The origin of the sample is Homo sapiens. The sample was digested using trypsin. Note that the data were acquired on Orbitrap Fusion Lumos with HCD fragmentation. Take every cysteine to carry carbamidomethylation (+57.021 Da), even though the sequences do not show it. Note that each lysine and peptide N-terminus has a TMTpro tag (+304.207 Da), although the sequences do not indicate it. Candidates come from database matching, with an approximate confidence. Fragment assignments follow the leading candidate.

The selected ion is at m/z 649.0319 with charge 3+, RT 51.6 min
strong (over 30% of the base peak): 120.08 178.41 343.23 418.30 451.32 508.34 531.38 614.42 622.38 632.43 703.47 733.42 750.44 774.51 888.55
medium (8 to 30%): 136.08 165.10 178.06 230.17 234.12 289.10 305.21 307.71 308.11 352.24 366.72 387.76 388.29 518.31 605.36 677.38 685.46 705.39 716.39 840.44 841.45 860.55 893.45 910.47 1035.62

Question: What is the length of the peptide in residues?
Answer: Length: 12 residues.

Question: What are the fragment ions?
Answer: 451.32 (y1+ +K); 508.34 (y2+ +G); 622.38 (y3+ +N); 750.44 (y4+ +Q); 910.47 (y5+ +C); 418.30 (b1+ +L); 531.38 (b2+ +I); 632.43 (b3+ +T); 703.47 (b4+ +A); 774.51 (b5+ +A); 888.55 (b6+ +N); 1035.62 (b7+ +F); 605.36 (y3-NH3+); 733.42 (y4-NH3+); 893.45 (y5-NH3+); 614.42 (b3-H2O+); 685.46 (b4-H2O+); 860.55 (a6+); 289.10 (internal-CQ); 308.11 (internal-FC); 120.08 (Imm-F); 305.21 (intact tag)

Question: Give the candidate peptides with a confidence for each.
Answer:
- LITAANFCQNGK, 0.99